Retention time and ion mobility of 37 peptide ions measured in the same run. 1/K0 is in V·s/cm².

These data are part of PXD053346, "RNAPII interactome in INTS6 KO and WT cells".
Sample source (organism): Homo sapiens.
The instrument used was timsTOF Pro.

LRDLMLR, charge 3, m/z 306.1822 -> 1/K0 0.676, RT 17.4 min
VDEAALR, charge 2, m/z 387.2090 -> 1/K0 0.748, RT 14.5 min
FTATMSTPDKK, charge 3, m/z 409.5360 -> 1/K0 0.750, RT 11.3 min
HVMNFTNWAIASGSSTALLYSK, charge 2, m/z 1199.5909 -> 1/K0 1.216, RT 35.8 min
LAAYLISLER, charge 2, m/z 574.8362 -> 1/K0 0.863, RT 31.4 min
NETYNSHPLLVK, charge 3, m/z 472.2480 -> 1/K0 0.813, RT 15.5 min
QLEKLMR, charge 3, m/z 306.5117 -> 1/K0 0.656, RT 11.4 min
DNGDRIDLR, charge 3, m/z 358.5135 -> 1/K0 0.694, RT 12.7 min
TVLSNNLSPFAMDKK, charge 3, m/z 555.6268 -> 1/K0 0.843, RT 25.5 min
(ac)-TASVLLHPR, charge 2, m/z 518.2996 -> 1/K0 0.863, RT 23.9 min
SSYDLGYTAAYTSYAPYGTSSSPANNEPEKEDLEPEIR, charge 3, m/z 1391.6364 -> 1/K0 1.149, RT 30.4 min
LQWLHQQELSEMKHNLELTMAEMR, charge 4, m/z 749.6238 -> 1/K0 0.953, RT 37.0 min
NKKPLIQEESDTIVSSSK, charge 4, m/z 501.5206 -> 1/K0 0.791, RT 15.8 min
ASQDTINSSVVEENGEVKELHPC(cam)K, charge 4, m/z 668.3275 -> 1/K0 0.894, RT 18.9 min
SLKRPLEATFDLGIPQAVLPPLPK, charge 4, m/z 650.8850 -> 1/K0 0.969, RT 38.5 min
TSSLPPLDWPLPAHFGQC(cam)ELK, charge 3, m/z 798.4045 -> 1/K0 0.917, RT 38.9 min
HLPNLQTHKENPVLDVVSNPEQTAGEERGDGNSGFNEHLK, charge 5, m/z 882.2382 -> 1/K0 1.009, RT 22.7 min
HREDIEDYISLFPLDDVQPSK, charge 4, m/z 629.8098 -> 1/K0 0.891, RT 38.6 min
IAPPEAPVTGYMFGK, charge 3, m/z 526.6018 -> 1/K0 0.852, RT 31.1 min
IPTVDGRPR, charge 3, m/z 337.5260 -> 1/K0 0.680, RT 10.5 min
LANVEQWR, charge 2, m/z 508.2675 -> 1/K0 0.797, RT 18.9 min
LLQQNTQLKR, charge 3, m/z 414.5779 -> 1/K0 0.724, RT 10.2 min
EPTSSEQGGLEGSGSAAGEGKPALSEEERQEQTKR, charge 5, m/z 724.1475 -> 1/K0 0.937, RT 12.8 min
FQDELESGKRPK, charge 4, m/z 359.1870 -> 1/K0 0.685, RT 9.7 min
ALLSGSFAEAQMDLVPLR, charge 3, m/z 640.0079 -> 1/K0 0.904, RT 41.0 min
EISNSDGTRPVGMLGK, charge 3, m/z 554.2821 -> 1/K0 0.801, RT 16.1 min
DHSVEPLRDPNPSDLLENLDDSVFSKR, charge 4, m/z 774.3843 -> 1/K0 0.950, RT 37.8 min
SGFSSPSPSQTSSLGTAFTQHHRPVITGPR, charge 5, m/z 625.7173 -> 1/K0 0.901, RT 22.2 min
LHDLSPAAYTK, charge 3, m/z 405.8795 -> 1/K0 0.690, RT 14.9 min
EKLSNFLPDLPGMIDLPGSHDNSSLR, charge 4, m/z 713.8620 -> 1/K0 0.969, RT 39.5 min
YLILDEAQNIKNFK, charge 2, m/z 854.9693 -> 1/K0 1.176, RT 30.4 min
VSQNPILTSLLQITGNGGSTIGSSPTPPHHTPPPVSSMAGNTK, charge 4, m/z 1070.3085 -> 1/K0 1.122, RT 40.0 min
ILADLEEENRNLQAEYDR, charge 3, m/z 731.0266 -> 1/K0 0.883, RT 25.7 min
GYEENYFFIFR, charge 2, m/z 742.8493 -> 1/K0 0.989, RT 40.7 min
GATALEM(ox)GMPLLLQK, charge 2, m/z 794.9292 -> 1/K0 1.020, RT 34.0 min
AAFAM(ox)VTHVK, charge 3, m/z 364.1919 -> 1/K0 0.708, RT 13.1 min
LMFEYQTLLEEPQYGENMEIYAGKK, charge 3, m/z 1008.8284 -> 1/K0 1.009, RT 38.0 min